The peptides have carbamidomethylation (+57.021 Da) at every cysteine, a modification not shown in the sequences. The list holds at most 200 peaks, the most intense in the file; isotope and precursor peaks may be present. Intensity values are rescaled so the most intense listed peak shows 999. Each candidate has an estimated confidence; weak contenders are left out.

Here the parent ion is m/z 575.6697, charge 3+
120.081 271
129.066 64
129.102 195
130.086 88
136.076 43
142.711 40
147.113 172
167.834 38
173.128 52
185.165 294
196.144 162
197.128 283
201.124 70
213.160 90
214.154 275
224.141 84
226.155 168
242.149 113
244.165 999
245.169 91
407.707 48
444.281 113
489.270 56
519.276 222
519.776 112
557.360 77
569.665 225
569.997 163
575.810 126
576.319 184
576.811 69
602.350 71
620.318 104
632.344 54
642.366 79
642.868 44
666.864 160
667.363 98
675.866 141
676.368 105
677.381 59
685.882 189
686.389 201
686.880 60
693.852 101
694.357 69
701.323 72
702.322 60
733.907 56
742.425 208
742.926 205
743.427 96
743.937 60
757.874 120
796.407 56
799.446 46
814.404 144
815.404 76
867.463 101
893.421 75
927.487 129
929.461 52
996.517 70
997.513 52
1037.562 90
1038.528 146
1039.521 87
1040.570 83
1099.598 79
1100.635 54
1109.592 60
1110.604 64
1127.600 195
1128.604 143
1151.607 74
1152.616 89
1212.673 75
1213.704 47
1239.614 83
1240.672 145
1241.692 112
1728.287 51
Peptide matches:
  QILSLRDNDLISLPK - very strong, 99%
Modified residues: none; Precursor mass error: +2.3 ppm; Explained intensity: 49%; Bonds covered: 7 of 14; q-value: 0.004; Protein's organism: Homo sapiens; Neutral mass: 1723.987 Da; Peptide ends: one end was not made by the enzyme
Fragment ions:
129.102 → y1-H2O
130.086 → y1-NH3
147.113 → y1
173.128 → int. LS-CO
201.124 → int. LS
214.154 → a2
224.141 → b2-H2O
226.155 → y2-H2O
242.149 → b2
244.165 → y2
245.169 → y2 isotope
444.281 → y4
519.276 → b9-H2O 2+
519.776 → b9-H2O 2+ isotope
557.360 → y5
569.665 → precursor-H2O 3+
569.997 → precursor-H2O 3+ isotope
642.366 → y11 2+
642.868 → y11 2+ isotope
675.866 → b12-H2O 2+
676.368 → b12-H2O 2+ isotope
685.882 → y12 2+
686.389 → y12 2+ isotope
733.907 → y13-NH3 2+
742.425 → y13 2+
742.926 → y13 2+ isotope
743.427 → y13 2+ 2nd isotope
1038.528 → b9-NH3
1151.607 → b10-NH3
1152.616 → b10-NH3 isotope

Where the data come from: Source species: Homo sapiens. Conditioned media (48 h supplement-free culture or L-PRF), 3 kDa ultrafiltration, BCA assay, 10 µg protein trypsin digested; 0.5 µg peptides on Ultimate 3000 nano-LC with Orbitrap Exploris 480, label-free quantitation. Recorded for this sample: material: L-PRF conditioned medium; extract: conditioned medium, 3 kDa ultrafiltration. The proteins had been digested by trypsin. Fragmentation by HCD.